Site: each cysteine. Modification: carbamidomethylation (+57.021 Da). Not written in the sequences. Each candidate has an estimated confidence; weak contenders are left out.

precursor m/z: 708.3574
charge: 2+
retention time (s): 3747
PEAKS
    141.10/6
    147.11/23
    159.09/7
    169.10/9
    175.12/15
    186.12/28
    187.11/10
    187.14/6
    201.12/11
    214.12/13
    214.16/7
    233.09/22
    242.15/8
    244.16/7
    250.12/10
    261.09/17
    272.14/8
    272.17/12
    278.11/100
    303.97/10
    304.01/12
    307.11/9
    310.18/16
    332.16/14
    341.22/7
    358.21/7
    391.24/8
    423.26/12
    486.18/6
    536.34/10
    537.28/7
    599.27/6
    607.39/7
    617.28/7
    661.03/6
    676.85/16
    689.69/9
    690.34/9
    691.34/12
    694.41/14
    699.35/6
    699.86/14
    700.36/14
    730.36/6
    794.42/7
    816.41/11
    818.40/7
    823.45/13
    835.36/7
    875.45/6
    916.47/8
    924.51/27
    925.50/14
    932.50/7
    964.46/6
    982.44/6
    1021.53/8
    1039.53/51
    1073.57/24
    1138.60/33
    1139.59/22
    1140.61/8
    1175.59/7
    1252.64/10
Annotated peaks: 147.11 = y1 | 310.18 = y2 | 423.26 = y3 | 536.34 = y4 | 607.39 = y5 | 694.41 = y6 | 823.45 = y7 | 924.51 = y8 | 1039.53 = y9 | 1138.60 = y10 | 1252.64 = y11 | 278.11 = b2 | 1021.53 = y9-H2O | 261.09 = b2-NH3 | 250.12 = a2 | 699.35 = parent-H2O²⁺ | 186.12 = int. NV-CO | 214.12 = int. NV
Proposed sequence: YNVDTESALLYK
Confidence: high
Chemical formula: C64H98N14O22 | Calculated monoisotopic mass: 1414.6980 Da | Precursor error: +1.6 ppm | Backbone bonds with an ion: 11 of 11 | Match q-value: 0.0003 | From protein: Integrin subunit alpha 4 (ITGA4, F1MEF6) | Location: 34-45 | Organism: Bos taurus | Neutral mass: 1414.700 Da | Specificity: one end was not made by the enzyme

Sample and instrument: Species sampled: Bos taurus. Conditions of this sample: material: testes parenchyma. The digest was prepared with trypsin. Acquired on Q Exactive with HCD.